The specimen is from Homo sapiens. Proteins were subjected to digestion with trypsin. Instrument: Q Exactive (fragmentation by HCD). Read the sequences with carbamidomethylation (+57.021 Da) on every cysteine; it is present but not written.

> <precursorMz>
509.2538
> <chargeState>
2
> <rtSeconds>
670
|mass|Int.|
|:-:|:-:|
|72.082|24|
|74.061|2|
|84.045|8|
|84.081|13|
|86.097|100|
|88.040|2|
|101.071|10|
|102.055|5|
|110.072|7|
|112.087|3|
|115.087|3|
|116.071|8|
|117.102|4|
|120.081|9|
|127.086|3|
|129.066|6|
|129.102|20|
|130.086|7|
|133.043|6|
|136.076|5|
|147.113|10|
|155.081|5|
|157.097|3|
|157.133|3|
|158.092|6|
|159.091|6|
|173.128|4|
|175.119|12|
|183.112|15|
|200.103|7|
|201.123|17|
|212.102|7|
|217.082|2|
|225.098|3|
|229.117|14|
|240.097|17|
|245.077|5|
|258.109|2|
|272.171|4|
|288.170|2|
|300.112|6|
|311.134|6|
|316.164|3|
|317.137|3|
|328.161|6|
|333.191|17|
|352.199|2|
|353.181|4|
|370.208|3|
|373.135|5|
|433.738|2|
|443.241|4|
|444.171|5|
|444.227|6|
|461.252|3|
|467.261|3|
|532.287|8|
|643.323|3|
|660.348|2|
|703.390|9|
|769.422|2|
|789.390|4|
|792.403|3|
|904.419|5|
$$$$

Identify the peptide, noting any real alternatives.
LDEQAQWK, 99%

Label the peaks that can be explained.
147.113 y1 +K; 333.191 y2 +W; 461.252 y3 +Q; 532.287 y4 +A; 660.348 y5 +Q; 789.390 y6 +E; 904.419 y7 +D; 229.117 b2 +LD; 129.102 y1-H2O; 130.086 y1-NH3; 316.164 y2-NH3; 443.241 y3-H2O; 444.227 y3-NH3; 643.323 y5-NH3; 201.123 a2; 200.103 internal QA; 217.082 internal DE-CO; 240.097 internal EQ-H2O; 245.077 internal DE; 258.109 internal EQ; 328.161 internal QAQ; 373.135 internal DEQ; 444.171 internal DEQA; 84.045 imm E-H2O; 84.081 imm K-NH3; 86.097 imm L/I; 88.040 imm D; 101.071 imm Q; 102.055 imm E; 159.091 imm W

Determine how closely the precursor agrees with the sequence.
The calculated m/z comes out at 509.2536, for an error of +0.3 ppm.

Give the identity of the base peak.
Peak at m/z 86.097, assigned imm L/I: the immonium ion of leucine or isoleucine.

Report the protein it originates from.
Intercellular adhesion molecule 2 (ICAM2, P13598), residues 69 to 76.

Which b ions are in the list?
b2.